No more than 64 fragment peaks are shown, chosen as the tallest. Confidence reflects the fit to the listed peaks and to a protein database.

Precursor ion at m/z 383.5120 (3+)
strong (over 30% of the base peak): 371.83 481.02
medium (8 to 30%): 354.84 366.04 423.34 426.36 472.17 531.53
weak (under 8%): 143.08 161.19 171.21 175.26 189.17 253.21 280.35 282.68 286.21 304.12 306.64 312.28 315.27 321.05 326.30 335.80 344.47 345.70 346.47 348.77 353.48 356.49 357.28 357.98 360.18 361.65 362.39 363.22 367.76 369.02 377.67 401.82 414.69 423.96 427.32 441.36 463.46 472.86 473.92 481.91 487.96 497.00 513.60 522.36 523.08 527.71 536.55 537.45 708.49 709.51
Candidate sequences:
- STDHGPQNHR	99%
PTMs: none
Chemical formula: C45H69N19O17
Theoretical neutral mass: 1147.5119 Da
Error: +2.0 ppm
Intensity explained: 38%
Backbone bonds with an ion: 5 of 9
Measured neutral mass: 1147.514 Da
Stretches of unproven order: D3-H4, G5-Q7, H9-R10
Assignments: {"481.02": "y8++", "423.34": "y7++ or b4-H2O", "354.84": "y6++ or y9+++", "472.17": "y8-H2O++ or y8-NH3++", "426.36": "y3", "531.53": "y9++", "189.17": "b2", "708.49": "y6", "161.19": "a2", "312.28": "y2", "286.21": "b3-H2O", "427.32": "y3 isotope", "709.51": "y6 isotope"}

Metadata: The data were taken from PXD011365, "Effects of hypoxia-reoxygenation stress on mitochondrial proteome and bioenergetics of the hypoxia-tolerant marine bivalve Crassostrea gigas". The specimen is from Magallana gigas. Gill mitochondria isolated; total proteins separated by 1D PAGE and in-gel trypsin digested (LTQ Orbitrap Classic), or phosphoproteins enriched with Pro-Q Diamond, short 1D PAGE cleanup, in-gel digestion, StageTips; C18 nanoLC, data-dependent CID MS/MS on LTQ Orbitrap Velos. Recorded for this sample: material: gill mitochondria. Enzymatic digestion was performed using trypsin. These are CID spectra. Fragments were measured at unit resolution, so match them within 0.5 m/z.